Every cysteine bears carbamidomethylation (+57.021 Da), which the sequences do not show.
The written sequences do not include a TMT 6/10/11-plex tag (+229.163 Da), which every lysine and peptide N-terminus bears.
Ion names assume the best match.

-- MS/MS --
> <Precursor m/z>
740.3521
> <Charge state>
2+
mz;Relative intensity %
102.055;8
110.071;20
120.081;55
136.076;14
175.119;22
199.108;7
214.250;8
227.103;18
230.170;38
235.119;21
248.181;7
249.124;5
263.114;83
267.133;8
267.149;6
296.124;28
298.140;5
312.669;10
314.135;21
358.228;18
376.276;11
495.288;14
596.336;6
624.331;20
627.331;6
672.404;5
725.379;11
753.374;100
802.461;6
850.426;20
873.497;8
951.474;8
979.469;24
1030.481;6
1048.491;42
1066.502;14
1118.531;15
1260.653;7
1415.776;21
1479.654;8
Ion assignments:
y2 +FT: 267.133
b1 +Q: 358.228
b2 +H: 495.288
b3 +E: 624.331
b4 +E: 753.374
b5 +P: 850.426
b6 +E: 979.469
b7 +S: 1066.502
y1-H2O: 102.055
y2-H2O: 249.124
b7-H2O: 1048.491
a3: 596.336
a4: 725.379
a6: 951.474
int. EP-CO: 199.108
int. EP: 227.103
int. PES-H2O: 296.124
int. PES: 314.135
imm. H: 110.071
imm. F: 120.081
intact tag: 230.170
Likeliest peptide: QHEEPESFFT (confidence 99%)
Mods: only the fixed ones | Molecular formula: C64[13C]4H95N14[15N]O22 | Theoretical neutral mass: 1478.6881 Da | Precursor error: +1.1 ppm | Intensity explained: 64% | Measured neutral mass: 1478.690 Da

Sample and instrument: The biological source of the sample is Homo sapiens. Experimental condition: material: esophageal biopsy; multiplexed: Barrett's esophagus, paired adjacent normal and non-Barrett's control biopsies. Proteolysis was carried out with trypsin. Run on Q Exactive HF-X. Multiply charged fragments may be listed at their singly charged m/z, since the data were charge-deconvoluted.